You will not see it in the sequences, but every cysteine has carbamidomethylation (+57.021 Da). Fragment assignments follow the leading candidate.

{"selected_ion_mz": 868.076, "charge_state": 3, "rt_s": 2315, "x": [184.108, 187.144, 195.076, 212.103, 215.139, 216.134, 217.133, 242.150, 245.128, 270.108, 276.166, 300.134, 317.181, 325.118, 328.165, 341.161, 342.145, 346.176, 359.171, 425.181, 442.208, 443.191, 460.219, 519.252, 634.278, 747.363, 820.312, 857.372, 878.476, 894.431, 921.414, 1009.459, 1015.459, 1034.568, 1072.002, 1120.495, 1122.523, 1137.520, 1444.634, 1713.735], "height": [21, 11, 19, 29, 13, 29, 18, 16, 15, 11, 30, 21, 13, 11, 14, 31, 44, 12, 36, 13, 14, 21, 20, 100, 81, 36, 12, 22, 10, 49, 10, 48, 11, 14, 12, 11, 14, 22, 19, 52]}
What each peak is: 184.108 -> a2, 187.144 -> internal TL-CO, 195.076 -> b2-NH3, 212.103 -> b2, 215.139 -> internal TL, 216.134 -> internal SK, 217.133 -> internal PF-CO, 245.128 -> internal PF, 270.108 -> internal PGD, 276.166 -> y2, 317.181 -> internal TSK, 328.165 -> internal PFT-H2O, 341.161 -> b3-H2O, 342.145 -> b3-NH3, 346.176 -> internal PFT, 359.171 -> b3, 442.208 -> b4-H2O, 443.191 -> b4-NH3, 460.219 -> b4, 519.252 -> y4, 634.278 -> y5, 747.363 -> y6, 857.372 -> y15(2+), 894.431 -> y7, 921.414 -> y16(2+), 1009.459 -> y8, 1015.459 -> y18(2+), 1072.002 -> y19(2+), 1120.495 -> y9-NH3, 1122.523 -> y20(2+), 1137.520 -> y9, 1444.634 -> y12, 1713.735 -> y15
Interpretation: NPFTLTSKPGDGSYQDFLN[Deamidated]NETR
Confidence: highly likely
Modifications: deamidation on N19
Calculated monoisotopic mass: 2601.1983 Da
Bonds covered: 14 of 22
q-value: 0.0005
From protein: Pyruvate:ferredoxin oxidoreductase (nifJ, C7GD83)
Protein positions: 1121-1143
Protein's organism: Roseburia intestinalis

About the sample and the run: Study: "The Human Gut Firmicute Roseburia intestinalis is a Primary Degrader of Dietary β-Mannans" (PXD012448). Derived from Roseburia intestinalis L1-82. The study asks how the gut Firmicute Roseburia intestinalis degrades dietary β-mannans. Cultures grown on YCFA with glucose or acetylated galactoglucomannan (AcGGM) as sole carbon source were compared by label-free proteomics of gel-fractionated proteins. Cleaved with trypsin. Precursors were fragmented using HCD; instrument: Q Exactive.